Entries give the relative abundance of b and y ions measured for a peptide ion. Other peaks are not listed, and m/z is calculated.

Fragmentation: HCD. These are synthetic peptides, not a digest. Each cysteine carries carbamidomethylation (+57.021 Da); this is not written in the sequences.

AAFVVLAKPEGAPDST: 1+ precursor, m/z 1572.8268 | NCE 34
290.150 ... 76.12 [b3]
389.218 ... 100.00 [b4]
419.177 ... 32.96 [y4]
488.287 ... 56.05 [b5]
601.371 ... 22.35 [b6]
672.408 ... 7.17 [b7]
773.331 ... 22.77 [y8]
901.426 ... 11.74 [y9]
1026.598 ... 3.22 [b10]

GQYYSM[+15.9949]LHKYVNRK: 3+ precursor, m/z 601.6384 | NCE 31
147.113 ... 10.04 [y1]
186.087 ... 73.83 [b2]
349.151 ... 11.11 [b3]
404.245 ... 5.76 [y6++]
417.257 ... 4.43 [y3]
472.775 ... 5.98 [y7++]
516.325 ... 6.74 [y4]
529.317 ... 4.53 [y8++]
646.351 ... 44.75 [y10++]
679.389 ... 18.73 [y5]
727.882 ... 67.04 [y11++]
807.484 ... 9.78 [y6]
809.414 ... 100.00 [y12++]
944.542 ... 9.56 [y7]
1291.694 ... 1.54 [y10]

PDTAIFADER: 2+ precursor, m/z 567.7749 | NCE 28
175.119 ... 11.15 [y1]
213.087 ... 90.58 [b2]
304.162 ... 100.00 [y2]
314.135 ... 59.13 [b3]
319.151 ... 0.44 [y5++]
375.693 ... 2.31 [y6++]
385.172 ... 75.15 [b4]
419.188 ... 9.47 [y3]
461.735 ... 0.97 [y8++]
490.226 ... 27.88 [y4]
498.256 ... 24.79 [b5]
637.294 ... 89.01 [y5]
645.324 ... 4.18 [b6]
716.361 ... 1.08 [b7]
750.378 ... 44.87 [y6]
821.415 ... 24.46 [y7]
831.388 ... 5.05 [b8]
922.463 ... 39.75 [y8]
960.431 ... 0.23 [b9]
1037.490 ... 26.44 [y9]

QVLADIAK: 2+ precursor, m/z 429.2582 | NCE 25
147.113 ... 14.69 [y1]
218.150 ... 16.99 [y2]
228.134 ... 13.32 [b2]
259.153 ... 0.34 [y5++]
315.695 ... 53.61 [y6++]
331.234 ... 22.66 [y3]
341.218 ... 1.47 [b3]
365.229 ... 1.93 [y7++]
412.255 ... 0.88 [b4]
446.261 ... 40.28 [y4]
517.298 ... 87.40 [y5]
527.282 ... 1.57 [b5]
630.382 ... 100.00 [y6]
640.366 ... 1.01 [b6]
711.404 ... 1.24 [b7]
729.451 ... 5.89 [y7]

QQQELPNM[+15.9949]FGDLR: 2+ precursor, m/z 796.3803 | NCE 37
175.119 ... 15.08 [y1]
257.124 ... 18.36 [b2]
288.203 ... 100.00 [y2]
385.183 ... 4.30 [b3]
403.230 ... 1.80 [y3]
460.251 ... 5.46 [y4]
483.229 ... 4.32 [y8++]
514.226 ... 1.46 [b4]
607.320 ... 11.19 [y5]
754.355 ... 3.73 [y6]
868.398 ... 4.90 [y7]
965.451 ... 47.73 [y8]
1078.535 ... 7.47 [y9]
1207.578 ... 4.53 [y10]
1335.636 ... 2.27 [y11]

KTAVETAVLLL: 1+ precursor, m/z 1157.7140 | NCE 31
400.255 ... 18.07 [b4]
529.298 ... 20.62 [b5]
630.346 ... 19.01 [b6]
701.383 ... 37.96 [b7]
800.451 ... 100.00 [b8]
913.535 ... 91.46 [b9]
1026.619 ... 50.20 [b10]

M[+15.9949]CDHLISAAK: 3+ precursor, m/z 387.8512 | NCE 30
147.113 ... 61.67 [y1]
188.613 ... 3.88 [y4++]
218.150 ... 47.39 [y2]
245.155 ... 1.09 [y5++]
280.583 ... 5.54 [b4++]
289.187 ... 21.07 [y3]
308.073 ... 2.10 [b2]
337.125 ... 1.85 [b5++]
370.227 ... 9.17 [y7++]
376.219 ... 100.00 [y4]
423.100 ... 9.74 [b3]
427.740 ... 10.85 [y8++]
489.303 ... 46.17 [y5]
507.755 ... 10.52 [y9++]
560.159 ... 22.80 [b4]
602.387 ... 14.97 [y6]
673.243 ... 7.00 [b5]
739.446 ... 1.23 [y7]

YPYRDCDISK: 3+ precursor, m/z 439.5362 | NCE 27
147.113 ... 5.09 [y1]
234.145 ... 7.61 [y2]
261.123 ... 1.61 [b2]
347.229 ... 5.63 [y3]
348.161 ... 0.18 [b5++]
424.187 ... 0.19 [b3]
447.211 ... 2.27 [y7++]
462.256 ... 0.51 [y4]
485.690 ... 1.99 [b7++]
528.743 ... 23.41 [y8++]
542.232 ... 0.38 [b8++]
577.269 ... 100.00 [y9++]
622.286 ... 1.71 [y5]
737.313 ... 0.55 [y6]
893.415 ... 0.36 [y7]
970.372 ... 0.71 [b7]
1056.478 ... 0.29 [y8]
1083.456 ... 0.14 [b8]

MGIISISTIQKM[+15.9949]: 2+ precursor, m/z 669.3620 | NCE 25
166.053 ... 10.18 [y1]
189.069 ... 11.19 [b2]
294.148 ... 18.64 [y2]
302.153 ... 49.88 [b3]
415.237 ... 12.66 [b4]
422.207 ... 13.54 [y3]
502.269 ... 9.94 [b5]
518.789 ... 8.97 [y9++]
636.339 ... 11.57 [y5]
723.371 ... 77.44 [y6]
836.455 ... 33.98 [y7]
923.487 ... 100.00 [y8]
1036.571 ... 18.33 [y9]

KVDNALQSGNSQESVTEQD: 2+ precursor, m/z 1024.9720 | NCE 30
134.045 ... 7.43 [y1]
228.171 ... 3.16 [b2]
262.103 ... 100.00 [y2]
343.198 ... 8.34 [b3]
391.146 ... 12.35 [y3]
457.241 ... 5.37 [b4]
492.194 ... 29.98 [y4]
514.262 ... 1.53 [b10++]
557.778 ... 3.50 [b11++]
591.262 ... 5.02 [y5]
621.807 ... 2.46 [b12++]
641.362 ... 32.40 [b6]
678.294 ... 6.26 [y6]
686.329 ... 7.86 [b13++]
729.845 ... 3.67 [b14++]
769.420 ... 40.65 [b7]
807.337 ... 2.05 [y7]
829.903 ... 2.89 [b16++]
856.452 ... 14.09 [b8]
894.424 ... 1.74 [b17++]
913.474 ... 5.28 [b9]
935.395 ... 2.00 [y8]
1027.517 ... 13.84 [b10]
1114.549 ... 9.27 [b11]
1242.607 ... 9.22 [b12]
1371.650 ... 14.58 [b13]
1408.582 ... 1.97 [y13]
1458.682 ... 8.62 [b14]
1557.750 ... 13.85 [b15]
1658.798 ... 3.15 [b16]
1787.841 ... 2.82 [b17]

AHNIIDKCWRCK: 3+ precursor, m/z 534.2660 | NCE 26
147.113 ... 5.93 [y1]
209.103 ... 40.94 [b2]
323.146 ... 6.74 [b3]
405.181 ... 5.34 [y5++]
436.230 ... 5.33 [b4]
469.228 ... 26.37 [y6++]
583.284 ... 11.87 [y8++]
639.826 ... 16.89 [y9++]
649.324 ... 4.69 [y4]
664.341 ... 11.16 [b6]
696.847 ... 100.00 [y10++]
809.355 ... 5.65 [y5]

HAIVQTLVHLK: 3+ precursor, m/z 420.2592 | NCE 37
147.113 ... 27.00 [y1]
209.103 ... 100.00 [b2]
260.197 ... 18.87 [y2]
322.187 ... 80.47 [b3]
397.256 ... 29.47 [y3]
421.256 ... 39.45 [b4]
496.324 ... 19.65 [y4]
549.314 ... 11.07 [b5]
710.456 ... 8.92 [y6]

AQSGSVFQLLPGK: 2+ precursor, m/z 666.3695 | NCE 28
147.113 ... 3.78 [y1]
200.103 ... 8.39 [b2]
204.134 ... 5.78 [y2]
287.135 ... 5.43 [b3]
301.187 ... 100.00 [y3]
344.156 ... 3.18 [b4]
414.271 ... 14.93 [y4]
431.188 ... 1.61 [b5]
527.355 ... 4.61 [y5]
530.257 ... 2.67 [b6]
566.822 ... 1.13 [y11++]
655.414 ... 4.79 [y6]
677.325 ... 2.09 [b7]
802.482 ... 17.98 [y7]
805.384 ... 2.79 [b8]
901.551 ... 7.03 [y8]
918.468 ... 7.67 [b9]
988.583 ... 6.56 [y9]
1031.552 ... 7.87 [b10]
1045.604 ... 12.33 [y10]
1132.636 ... 8.23 [y11]
1260.695 ... 0.64 [y12]

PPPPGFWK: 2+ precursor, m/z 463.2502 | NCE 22
147.113 ... 6.70 [y1]
195.113 ... 14.12 [b2]
317.671 ... 1.01 [y5++]
333.192 ... 1.93 [y2]
366.197 ... 45.58 [y6++]
414.724 ... 100.00 [y7++]
593.308 ... 5.36 [b6]
634.335 ... 6.44 [y5]
731.388 ... 46.92 [y6]
779.388 ... 8.18 [b7]
828.440 ... 24.94 [y7]